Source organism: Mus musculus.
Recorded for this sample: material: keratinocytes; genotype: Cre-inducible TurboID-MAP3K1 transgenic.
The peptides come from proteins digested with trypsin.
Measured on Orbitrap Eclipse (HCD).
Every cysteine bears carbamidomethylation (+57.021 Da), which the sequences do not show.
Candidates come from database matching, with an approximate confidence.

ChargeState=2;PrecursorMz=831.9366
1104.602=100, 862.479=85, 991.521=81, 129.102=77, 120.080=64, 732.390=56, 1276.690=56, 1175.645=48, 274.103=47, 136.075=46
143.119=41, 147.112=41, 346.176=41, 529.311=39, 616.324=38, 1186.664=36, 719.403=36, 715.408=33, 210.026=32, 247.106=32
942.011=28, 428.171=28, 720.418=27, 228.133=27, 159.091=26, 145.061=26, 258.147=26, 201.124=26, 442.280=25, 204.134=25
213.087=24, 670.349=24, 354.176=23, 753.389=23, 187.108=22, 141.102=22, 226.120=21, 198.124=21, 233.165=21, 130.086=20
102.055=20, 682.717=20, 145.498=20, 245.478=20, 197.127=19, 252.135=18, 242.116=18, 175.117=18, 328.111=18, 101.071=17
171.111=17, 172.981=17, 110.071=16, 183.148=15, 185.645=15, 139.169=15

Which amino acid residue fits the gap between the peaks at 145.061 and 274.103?
The match is glutamate (E): gap 129.042, residue mass 129.043.

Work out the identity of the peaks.
175.117 y1 | 442.280 y4 | 529.311 y5 | 715.408 y7 | 862.479 y8 | 991.521 y9 | 1104.602 y10 | 1175.645 y11 | 1276.690 y12 | 145.061 b2 | 274.103 b3 | 242.116 int SPG | 102.055 imm E | 120.080 imm F

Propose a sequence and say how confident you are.
  SGELTALEFSVSPGLR (confidence 99%)

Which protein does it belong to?
Rho guanine nucleotide exchange factor 5 (Arhgef5, E9Q7D5), residues 1378 to 1393.